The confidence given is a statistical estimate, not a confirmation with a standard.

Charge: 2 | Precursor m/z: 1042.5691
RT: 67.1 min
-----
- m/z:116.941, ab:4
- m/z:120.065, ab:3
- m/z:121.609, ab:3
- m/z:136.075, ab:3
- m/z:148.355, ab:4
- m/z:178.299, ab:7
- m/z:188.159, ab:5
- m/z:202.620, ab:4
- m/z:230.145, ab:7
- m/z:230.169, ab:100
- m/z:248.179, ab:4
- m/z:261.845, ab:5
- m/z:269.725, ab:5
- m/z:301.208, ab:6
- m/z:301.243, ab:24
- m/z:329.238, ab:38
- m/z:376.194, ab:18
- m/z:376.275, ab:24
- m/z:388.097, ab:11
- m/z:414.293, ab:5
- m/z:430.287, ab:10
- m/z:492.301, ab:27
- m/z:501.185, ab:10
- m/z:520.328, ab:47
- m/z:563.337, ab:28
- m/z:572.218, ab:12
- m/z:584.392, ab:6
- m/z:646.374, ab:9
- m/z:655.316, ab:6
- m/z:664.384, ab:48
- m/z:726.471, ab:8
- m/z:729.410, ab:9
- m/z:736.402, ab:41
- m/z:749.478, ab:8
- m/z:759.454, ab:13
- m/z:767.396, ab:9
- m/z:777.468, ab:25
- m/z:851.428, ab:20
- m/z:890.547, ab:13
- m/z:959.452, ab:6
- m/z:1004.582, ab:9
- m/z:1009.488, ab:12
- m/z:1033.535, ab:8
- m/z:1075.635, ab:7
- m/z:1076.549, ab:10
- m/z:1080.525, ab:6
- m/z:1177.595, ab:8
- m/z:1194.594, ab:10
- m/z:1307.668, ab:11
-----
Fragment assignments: y1 +K[TMT6plex] (376.275), y3 +GS (520.328), y5 +TD (736.402), y6 +N[Deamidated] (851.428), y8 +GT (1009.488), y9 +A (1080.525), y11 +LN (1307.668), b1 +[TMT6plex]-V (329.238), b2 +Y (492.301), b3 +A (563.337), b4 +T (664.384), b5 +I (777.468), b6 +L (890.547), b8 +NA (1075.635), b4-H2O (646.374), b5-H2O (759.454), a1 (301.243), a5 (749.478), Y immonium (136.075), tag ion (230.169)
Proposed peptide: [TMT6plex]-VYATILNAGTN[Deamidated]TDGSK[TMT6plex] (near certain)
Chemical formula: C85[13C]8H152N20[15N]2O31; Calculated monoisotopic mass: 2083.1203 Da; Matched intensity: 70%; Bonds covered: 12 of 15; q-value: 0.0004; Taxon: Mus musculus; Neutral mass: 2083.124 Da; Order not fixed by the main ion series: G9-T10, T12-D13, G14-S15

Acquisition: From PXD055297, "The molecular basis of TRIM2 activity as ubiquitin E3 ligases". Species listed for the study: Homo sapiens and Mus musculus. Digestion was done with trypsin. Fragment ions were generated by HCD.